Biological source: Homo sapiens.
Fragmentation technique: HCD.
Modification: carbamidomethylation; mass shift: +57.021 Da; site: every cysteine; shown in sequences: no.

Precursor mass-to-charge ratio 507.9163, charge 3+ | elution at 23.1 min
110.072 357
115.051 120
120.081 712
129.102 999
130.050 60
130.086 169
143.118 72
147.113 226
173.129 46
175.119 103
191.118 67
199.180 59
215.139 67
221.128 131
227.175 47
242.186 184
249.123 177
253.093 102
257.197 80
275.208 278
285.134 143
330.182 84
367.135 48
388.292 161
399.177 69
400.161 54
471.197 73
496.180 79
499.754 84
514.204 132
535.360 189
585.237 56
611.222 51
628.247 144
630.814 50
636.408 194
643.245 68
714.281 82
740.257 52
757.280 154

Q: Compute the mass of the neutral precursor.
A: Result 1520.727 Da; calc: (m/z − 1.00728) × 3.

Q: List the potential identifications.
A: [+43.0058]-AFHDNEETFLKK
Est. probability: 0.99

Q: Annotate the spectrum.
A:
ion	m/z
y1+	147.11
y2+	275.21
y3+	388.29
y4+	535.36
y5+	636.41
y10++	630.81
b1+	115.05
b3+	399.18
b4+	514.20
b5+	628.25
y1-H2O+	129.10
y1-NH3+	130.09
y2-H2O+	257.20
b5-NH3+	611.22
b6-NH3+	740.26
int. TF-CO	221.13
int. LK	242.19
int. TF	249.12
int. HD	253.09
int. FH	285.13
int. HDN	367.14
int. FHD	400.16
int. HDNE	496.18
imm(H)	110.07
imm(F)	120.08

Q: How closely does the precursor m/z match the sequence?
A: Calculation gives m/z 507.9159, hence an error of +0.7 ppm.

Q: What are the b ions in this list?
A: b1, b3, b4 and b5.

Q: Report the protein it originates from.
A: Albumin (ALB, P02768), residues 150 to 161.